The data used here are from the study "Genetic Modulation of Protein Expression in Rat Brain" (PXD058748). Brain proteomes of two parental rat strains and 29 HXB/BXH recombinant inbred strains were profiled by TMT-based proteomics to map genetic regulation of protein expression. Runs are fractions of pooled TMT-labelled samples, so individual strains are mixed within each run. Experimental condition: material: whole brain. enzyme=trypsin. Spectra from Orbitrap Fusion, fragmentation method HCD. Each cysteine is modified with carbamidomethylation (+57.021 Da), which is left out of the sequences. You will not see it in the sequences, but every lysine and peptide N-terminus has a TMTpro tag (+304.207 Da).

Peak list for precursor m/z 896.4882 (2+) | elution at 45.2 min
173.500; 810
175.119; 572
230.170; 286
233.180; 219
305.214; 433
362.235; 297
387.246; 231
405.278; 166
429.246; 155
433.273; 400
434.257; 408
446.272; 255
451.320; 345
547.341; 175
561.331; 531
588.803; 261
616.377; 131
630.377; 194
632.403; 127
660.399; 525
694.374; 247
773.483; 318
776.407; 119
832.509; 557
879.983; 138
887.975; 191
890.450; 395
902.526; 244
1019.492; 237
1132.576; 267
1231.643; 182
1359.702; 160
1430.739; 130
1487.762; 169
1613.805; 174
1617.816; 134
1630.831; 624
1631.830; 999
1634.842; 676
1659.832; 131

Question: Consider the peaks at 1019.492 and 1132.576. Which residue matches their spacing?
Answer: Gap: 113.084 | Match: leucine or isoleucine (L/I) | Residue mass: 113.084

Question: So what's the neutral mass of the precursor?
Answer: In daltons, 1790.962, from (m/z − 1.00728) × 2.

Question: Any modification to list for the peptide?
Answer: No, there is none to report.

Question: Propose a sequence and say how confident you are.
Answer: GAQVIENCAVTGIR [confident]

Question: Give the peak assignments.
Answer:
mz,ion
175.119,y1
446.272,y4
616.377,y6
776.407,y7
890.450,y8
1019.492,y9
1132.576,y10
1231.643,y11
1359.702,y12
1430.739,y13
362.235,b1
433.273,b2
561.331,b3
660.399,b4
773.483,b5
902.526,b6
429.246,y4-NH3
405.278,a2
632.403,a4
887.975,p-NH3^2
305.214,whole tag

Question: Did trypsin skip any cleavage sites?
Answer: The peptide contains none.

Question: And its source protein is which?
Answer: Sarcosine dehydrogenase, mitochondrial (Sardh, Q64380), residues 229 to 242.

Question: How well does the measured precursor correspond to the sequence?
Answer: Against the calculated m/z of 896.4890, the error is -0.8 ppm.

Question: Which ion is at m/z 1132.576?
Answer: The annotation at m/z 1132.576 is y10, which stands for the last 10 residues (IENCAVTGIR), charge 1+.